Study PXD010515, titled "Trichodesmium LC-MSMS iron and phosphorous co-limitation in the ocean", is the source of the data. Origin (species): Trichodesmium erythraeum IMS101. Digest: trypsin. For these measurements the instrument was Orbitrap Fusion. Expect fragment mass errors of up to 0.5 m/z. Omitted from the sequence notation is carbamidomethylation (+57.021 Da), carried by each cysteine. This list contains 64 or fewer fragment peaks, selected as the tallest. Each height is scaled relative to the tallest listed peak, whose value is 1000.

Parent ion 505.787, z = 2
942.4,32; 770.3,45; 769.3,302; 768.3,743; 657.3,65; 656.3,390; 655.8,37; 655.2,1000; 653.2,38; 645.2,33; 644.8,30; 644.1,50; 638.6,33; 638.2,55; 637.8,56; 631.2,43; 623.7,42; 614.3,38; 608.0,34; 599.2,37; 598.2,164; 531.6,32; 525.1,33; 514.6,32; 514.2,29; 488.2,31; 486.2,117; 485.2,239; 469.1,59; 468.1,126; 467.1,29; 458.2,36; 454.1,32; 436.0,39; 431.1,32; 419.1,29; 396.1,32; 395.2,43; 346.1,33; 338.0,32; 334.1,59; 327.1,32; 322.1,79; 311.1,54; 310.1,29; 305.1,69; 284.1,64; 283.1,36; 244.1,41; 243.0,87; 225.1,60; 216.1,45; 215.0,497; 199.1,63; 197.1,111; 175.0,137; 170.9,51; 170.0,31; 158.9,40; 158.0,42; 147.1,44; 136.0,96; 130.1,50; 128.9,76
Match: EIIGLYFR, probability 0.99
PTMs: none
Molecular formula: C49H75N11O12
Calculated monoisotopic mass: 1009.5597 Da
Explained intensity: 61%
Backbone bonds with an ion: 6 of 7
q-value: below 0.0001
Neutral mass: 1009.559 Da
Fragment annotation: 136.0: Imm-Y; 158.0: y1-NH3; 175.0: y1; 215.0: a2; 225.1: b2-H2O; 243.0: b2; 305.1: y2-NH3; 322.1: y2; 338.0: b3-H2O; 395.2: b4-H2O; 468.1: y3-NH3; 485.2: y3; 598.2: y4; 599.2: y4 isotope; 655.2: y5; 768.3: y6; 769.3: y6 isotope